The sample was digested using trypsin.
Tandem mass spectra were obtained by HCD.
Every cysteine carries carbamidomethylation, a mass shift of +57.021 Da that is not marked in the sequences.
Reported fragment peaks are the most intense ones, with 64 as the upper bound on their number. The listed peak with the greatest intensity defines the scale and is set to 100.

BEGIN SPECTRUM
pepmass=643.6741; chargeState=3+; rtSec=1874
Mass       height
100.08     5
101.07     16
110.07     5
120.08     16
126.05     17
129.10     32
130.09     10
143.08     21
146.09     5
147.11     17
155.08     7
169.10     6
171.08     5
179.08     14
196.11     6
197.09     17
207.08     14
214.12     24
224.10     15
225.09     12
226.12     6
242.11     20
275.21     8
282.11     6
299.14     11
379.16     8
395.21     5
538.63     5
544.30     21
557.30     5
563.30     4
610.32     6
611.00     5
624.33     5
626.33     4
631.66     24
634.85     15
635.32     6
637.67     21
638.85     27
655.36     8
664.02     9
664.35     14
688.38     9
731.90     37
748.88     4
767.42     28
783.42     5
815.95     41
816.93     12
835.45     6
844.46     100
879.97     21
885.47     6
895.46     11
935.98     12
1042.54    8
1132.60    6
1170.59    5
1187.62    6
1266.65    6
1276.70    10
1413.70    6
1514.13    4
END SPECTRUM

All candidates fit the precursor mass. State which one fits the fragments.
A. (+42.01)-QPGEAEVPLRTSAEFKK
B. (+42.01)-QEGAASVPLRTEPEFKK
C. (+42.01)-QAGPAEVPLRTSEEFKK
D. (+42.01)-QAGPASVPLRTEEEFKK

Answer: D
Count the b and y ions that match: 4 for A, 5 for B, 10 for C and 13 for D.

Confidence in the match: firm
Ion assignments:
101.07,imm. Q
120.08,imm. F
129.10,y1-H2O
130.09,y1-NH3
143.08,a1
147.11,y1
155.08,int. GP
169.10,int. PA
171.08,b1
214.12,a2
224.10,b2-H2O
225.09,b2-NH3
226.12,int. AGP
242.11,b2
275.21,y2
282.11,b3-NH3
299.14,b3
379.16,b4-NH3
544.30,y14(3+)
563.30,y15(3+)
637.67,parent-H2O(3+)
638.85,y10(2+)
688.38,y11(2+)
731.90,y12(2+)
767.42,y13(2+)
815.95,y14(2+)
835.45,y15-H2O(2+)
844.46,y15(2+)
879.97,y16(2+)
1276.70,y10